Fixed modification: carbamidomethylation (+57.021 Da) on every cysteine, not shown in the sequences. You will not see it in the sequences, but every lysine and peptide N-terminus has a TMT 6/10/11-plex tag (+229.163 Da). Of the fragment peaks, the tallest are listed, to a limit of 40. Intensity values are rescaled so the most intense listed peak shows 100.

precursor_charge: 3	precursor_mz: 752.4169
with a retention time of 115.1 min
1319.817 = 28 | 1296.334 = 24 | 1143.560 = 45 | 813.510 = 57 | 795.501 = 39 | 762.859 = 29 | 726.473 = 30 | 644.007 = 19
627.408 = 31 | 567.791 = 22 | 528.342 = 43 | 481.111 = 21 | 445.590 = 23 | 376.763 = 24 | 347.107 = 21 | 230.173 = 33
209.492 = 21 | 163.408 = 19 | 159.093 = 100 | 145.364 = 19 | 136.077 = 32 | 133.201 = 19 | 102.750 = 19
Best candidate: LANVVSWIGLTDQNGPWR - very likely
Formula: C100[13C]4H160N27[15N]O28; Mass error: +10.1 ppm; Share of listed intensity explained: 53%; Neutral mass: 2254.229 Da
Labelled peaks: 1143.560 [y10], 528.342 [b3], 627.408 [b4], 726.473 [b5], 813.510 [b6], 795.501 [b6-H2O], 159.093 [imm W], 230.173 [tag ion]

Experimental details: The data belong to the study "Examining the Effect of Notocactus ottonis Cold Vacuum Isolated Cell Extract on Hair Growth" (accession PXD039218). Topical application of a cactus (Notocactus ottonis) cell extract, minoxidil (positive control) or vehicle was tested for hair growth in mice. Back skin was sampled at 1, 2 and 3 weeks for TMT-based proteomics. Digestion of the proteins employed trypsin. Instrument: Q Exactive; fragmentation: HCD.